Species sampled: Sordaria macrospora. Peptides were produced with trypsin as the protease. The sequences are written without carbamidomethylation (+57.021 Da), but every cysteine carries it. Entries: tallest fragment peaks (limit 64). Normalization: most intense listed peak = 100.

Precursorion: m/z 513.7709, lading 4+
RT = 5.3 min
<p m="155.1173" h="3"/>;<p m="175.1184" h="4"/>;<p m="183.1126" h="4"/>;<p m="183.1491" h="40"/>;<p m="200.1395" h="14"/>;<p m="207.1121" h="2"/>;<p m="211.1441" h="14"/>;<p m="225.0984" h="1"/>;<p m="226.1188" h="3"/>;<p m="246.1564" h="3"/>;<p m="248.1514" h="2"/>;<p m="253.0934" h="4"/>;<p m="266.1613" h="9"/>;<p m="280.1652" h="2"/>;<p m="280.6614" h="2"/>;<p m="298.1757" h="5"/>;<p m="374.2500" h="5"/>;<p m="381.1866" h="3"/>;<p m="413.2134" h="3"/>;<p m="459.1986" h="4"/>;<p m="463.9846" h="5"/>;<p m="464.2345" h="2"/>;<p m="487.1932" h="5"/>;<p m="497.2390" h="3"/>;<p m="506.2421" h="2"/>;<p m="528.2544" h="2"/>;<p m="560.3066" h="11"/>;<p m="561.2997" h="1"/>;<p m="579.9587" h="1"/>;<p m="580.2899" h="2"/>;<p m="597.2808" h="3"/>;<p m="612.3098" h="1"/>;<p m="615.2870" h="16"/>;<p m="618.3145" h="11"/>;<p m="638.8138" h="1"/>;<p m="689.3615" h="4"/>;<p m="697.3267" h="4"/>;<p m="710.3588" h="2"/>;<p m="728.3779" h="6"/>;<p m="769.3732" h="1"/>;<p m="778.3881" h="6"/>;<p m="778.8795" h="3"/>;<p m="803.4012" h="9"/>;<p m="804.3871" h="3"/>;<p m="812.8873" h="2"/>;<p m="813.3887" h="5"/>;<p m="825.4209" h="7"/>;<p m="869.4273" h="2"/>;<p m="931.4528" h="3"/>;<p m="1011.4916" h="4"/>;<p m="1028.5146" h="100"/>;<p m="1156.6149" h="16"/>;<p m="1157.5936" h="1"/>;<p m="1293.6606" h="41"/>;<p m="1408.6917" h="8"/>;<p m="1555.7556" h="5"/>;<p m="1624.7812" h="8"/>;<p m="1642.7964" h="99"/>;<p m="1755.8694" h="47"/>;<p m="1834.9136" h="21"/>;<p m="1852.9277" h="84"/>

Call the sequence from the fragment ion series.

Converting the precursor at m/z 513.7709 (4+) to neutral mass gives 2051.054 Da.

y series, read from the C-terminus, beginning at water plus a proton (19.018):
y1 175.1184: +156.1006 = R
y2 246.1564: +71.0380 = A
y3 374.2500: +128.0936 = K
y5 560.3066: +186.0566 = possibly A + D, or E + G
y6 689.3615: +129.0549 = E
y7 803.4012: +114.0397 = N
y8 931.4528: +128.0516 = Q
y9 1028.5146: +97.0618 = P
y10 1156.6149: +128.1003 = K
y11 1293.6606: +137.0457 = H
y12 1408.6917: +115.0311 = D
y13 1555.7556: +147.0639 = F
y14 1642.7964: +87.0408 = S
y15 1755.8694: +113.0730 = L/I
y16 1852.9277: +97.0583 = P
From the last y ion up to MH+: 199.13 = possibly A + K

Reading, N- to C-terminus: <199.13>PLSFDHKPQNE<186.0566>KAR (unresolved stretches are given as masses). I and L are not distinguished.

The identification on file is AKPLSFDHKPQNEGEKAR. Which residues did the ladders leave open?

199.13: AK, 199.132 by calculation
186.0566: GE, 186.064 by calculation
The whole peptide comes to 2051.055 Da, against 2051.054 measured.

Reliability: firm, 99%
Assignments: 175.1184 -> y1; 183.1126 -> b2-NH3; 183.1491 -> internal-PL-CO; 200.1395 -> b2; 211.1441 -> internal-PL; 225.0984 -> internal-DH-CO; 226.1188 -> internal-PQ; 246.1564 -> y2; 253.0934 -> internal-DH; 266.1613 -> internal-HK; 280.1652 -> b3-NH3; 280.6614 -> y5 2+; 298.1757 -> internal-PLS; 374.2500 -> y3; 381.1866 -> internal-DHK; 463.9846 -> y16 4+; 464.2345 -> y16 4+ isotope; 487.1932 -> internal-SFDH; 506.2421 -> y9-NH3 2+; 528.2544 -> internal-FDHK; 560.3066 -> y5; 561.2997 -> b10 2+; 618.3145 -> y16 3+; 638.8138 -> y11-NH3 2+; 689.3615 -> y6; 697.3267 -> internal-PLSFDH; 769.3732 -> y13-H2O 2+; 778.3881 -> y13 2+; 803.4012 -> y7; 812.8873 -> y14-H2O 2+; 813.3887 -> y14-NH3 2+; 869.4273 -> y15-H2O 2+; 931.4528 -> y8; 1011.4916 -> y9-NH3; 1028.5146 -> y9; 1156.6149 -> y10; 1293.6606 -> y11; 1408.6917 -> y12; 1555.7556 -> y13; 1624.7812 -> y14-H2O; 1642.7964 -> y14; 1755.8694 -> y15; 1834.9136 -> y16-H2O; 1852.9277 -> y16